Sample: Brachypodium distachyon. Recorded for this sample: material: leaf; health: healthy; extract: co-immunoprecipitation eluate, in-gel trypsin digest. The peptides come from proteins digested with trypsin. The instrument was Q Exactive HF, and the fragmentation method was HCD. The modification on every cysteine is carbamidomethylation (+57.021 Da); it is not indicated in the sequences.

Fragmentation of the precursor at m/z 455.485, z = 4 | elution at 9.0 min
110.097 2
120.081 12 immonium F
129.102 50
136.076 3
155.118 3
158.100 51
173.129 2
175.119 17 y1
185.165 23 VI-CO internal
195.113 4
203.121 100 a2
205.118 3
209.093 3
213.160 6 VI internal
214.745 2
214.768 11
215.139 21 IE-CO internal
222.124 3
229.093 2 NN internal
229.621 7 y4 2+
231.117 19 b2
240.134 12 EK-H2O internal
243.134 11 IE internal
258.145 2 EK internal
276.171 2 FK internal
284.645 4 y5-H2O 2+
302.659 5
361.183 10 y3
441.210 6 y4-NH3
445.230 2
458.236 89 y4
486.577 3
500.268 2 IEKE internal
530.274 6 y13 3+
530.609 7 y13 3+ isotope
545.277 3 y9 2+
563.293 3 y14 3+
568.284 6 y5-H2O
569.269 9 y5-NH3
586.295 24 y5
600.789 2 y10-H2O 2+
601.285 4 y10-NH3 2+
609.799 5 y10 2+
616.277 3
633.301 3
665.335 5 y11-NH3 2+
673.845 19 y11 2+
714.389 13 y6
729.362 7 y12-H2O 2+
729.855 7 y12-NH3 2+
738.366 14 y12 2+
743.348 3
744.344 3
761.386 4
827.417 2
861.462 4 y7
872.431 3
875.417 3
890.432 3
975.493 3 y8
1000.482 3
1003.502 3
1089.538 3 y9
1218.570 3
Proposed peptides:
1. MVIEKENNFKQPGER, probability 0.99
Modified residues: none
Monoisotopic mass: 1817.9094 Da
Matched intensity: 73%
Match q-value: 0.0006
Protein match: Catalase (LOC100826491, I1HA44)
Precursor neutral mass: 1817.911 Da